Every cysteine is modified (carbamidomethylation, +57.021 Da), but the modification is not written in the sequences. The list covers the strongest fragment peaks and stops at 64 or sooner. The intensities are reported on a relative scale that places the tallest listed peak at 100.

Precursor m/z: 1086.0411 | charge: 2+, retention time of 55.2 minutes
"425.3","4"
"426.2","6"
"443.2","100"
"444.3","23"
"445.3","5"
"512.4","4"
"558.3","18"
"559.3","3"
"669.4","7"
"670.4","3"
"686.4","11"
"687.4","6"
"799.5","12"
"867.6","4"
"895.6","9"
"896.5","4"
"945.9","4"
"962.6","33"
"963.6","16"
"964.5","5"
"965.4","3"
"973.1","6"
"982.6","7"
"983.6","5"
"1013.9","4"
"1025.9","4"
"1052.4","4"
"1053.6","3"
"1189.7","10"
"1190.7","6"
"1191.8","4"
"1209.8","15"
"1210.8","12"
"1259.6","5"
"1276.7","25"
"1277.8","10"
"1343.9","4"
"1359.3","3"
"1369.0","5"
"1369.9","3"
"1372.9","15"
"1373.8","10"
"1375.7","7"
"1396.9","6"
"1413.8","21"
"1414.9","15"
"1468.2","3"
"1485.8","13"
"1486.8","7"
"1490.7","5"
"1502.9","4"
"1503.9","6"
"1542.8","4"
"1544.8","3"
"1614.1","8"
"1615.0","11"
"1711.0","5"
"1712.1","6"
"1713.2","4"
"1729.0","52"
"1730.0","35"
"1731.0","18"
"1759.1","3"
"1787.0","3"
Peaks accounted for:
y4: 443.2
y5 +N[Deamidated]: 558.3
y6 +Q: 686.4
y7 +L: 799.5
y8 +Y: 962.6
y10 +NI: 1189.7
y11 +S: 1276.7
y12 +H: 1413.8
y13 +E: 1542.8
y17++: 973.1
b8: 895.6
b9 +S: 982.6
b11 +NI: 1209.8
b12 +Y: 1372.9
b13 +L: 1485.8
b14 +Q: 1614.1
b15 +N[Deamidated]: 1729.0
y4-H2O: 425.3
y6-NH3: 669.4
b15-H2O: 1711.0
b15-NH3: 1712.1
a8: 867.6
y4 isotope: 444.3
y5 isotope: 559.3
y6-NH3 isotope: 670.4
y6 isotope: 687.4
b8 isotope: 896.5
y8 isotope: 963.6
b9 isotope: 983.6
y10 isotope: 1190.7
b11 isotope: 1210.8
y11 isotope: 1277.8
b12 isotope: 1373.8
y12 isotope: 1414.9
b13 isotope: 1486.8
b15-NH3 isotope: 1713.2
b15 isotope: 1730.0
ID: LISVDTEHSNIYLQN[Deamidated]GPNR
How sure: 0.95
Formula: C93H147N27O33
Intensity explained: 80%

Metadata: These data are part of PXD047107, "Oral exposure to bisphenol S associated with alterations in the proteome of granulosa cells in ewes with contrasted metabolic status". The sample was taken from Ovis aries. Experimental condition: strain: Ile-de-France; material: granulosa cells from preovulatory follicles; fraction: gel band 1. Peptides were produced with trypsin as the protease. Acquisition was done on LTQ Orbitrap Velos. Low-resolution MS/MS; allow 0.5 m/z on fragment masses.